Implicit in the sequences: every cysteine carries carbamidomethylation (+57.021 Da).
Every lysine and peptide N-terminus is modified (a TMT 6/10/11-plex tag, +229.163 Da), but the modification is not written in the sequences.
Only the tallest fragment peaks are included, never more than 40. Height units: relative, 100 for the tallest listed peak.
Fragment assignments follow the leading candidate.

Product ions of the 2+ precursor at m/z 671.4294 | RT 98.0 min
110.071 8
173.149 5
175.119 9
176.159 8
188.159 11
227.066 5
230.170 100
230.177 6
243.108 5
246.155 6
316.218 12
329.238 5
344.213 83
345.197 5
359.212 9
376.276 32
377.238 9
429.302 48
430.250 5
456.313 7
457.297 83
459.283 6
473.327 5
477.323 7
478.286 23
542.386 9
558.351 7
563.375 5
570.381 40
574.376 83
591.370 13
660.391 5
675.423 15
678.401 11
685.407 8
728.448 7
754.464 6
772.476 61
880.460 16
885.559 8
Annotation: 376.28 (y(1) +K) | 477.32 (y(2) +T) | 574.38 (y(3) +P) | 675.42 (y(4) +T) | 772.48 (y(5) +P) | 885.56 (y(6) +I) | 344.21 (b(1) +N) | 457.30 (b(2) +I) | 570.38 (b(3) +I) | 754.46 (y(5)-H2O) | 316.22 (a(1)) | 429.30 (a(2)) | 542.39 (a(3)) | 230.17 (tag ion)
Candidate peptides: {"NIIPTPTK": 0.65, "NLLPTPTK": 0.15, "NILPTPTK": 0.15}
The I/L forms fit the peaks equally well.
Neutral mass: 1340.844 Da

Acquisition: The sample under study is from Sus scrofa domesticus. Conditions of this sample: material: lung tissue; tmt mix: control and hydrogen sulfide inhalation lung samples; fraction: fraction 4. The proteins were cleaved with trypsin. Fragmentation by HCD; spectra measured on Orbitrap Fusion Lumos.